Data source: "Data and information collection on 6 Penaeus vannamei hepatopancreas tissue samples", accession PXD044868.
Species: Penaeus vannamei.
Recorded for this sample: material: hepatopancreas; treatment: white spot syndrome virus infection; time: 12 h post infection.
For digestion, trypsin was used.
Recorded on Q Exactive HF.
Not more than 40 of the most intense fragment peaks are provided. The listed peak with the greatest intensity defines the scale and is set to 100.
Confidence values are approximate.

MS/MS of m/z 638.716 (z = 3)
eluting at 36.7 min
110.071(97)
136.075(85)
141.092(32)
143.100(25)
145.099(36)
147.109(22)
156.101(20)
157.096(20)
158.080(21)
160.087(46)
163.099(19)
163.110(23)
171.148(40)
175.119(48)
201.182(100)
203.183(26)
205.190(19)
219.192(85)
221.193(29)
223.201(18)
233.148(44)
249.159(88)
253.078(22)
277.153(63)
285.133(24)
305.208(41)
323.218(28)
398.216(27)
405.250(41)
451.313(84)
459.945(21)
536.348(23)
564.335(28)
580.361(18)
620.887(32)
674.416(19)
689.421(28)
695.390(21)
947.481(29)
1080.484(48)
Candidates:
1. YIIFHIK(+304.21)DEK(+304.21), 99%
Formula: C77[13C]14H144N20[15N]2O22
Calculated mass: 1913.1236 Da
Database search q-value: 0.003
From protein: Cofilin/actin-depolymerizing factor (C7M84_014722, A0A3R7Q305)
Location: 26-35
Matched peaks: 451.313 y1, 580.361 y2, 695.390 y3, 620.887 y5++, 689.421 y6++, 277.153 b2, 249.159 a2, 398.216 int(IFH), 110.071 immonium H, 136.075 immonium Y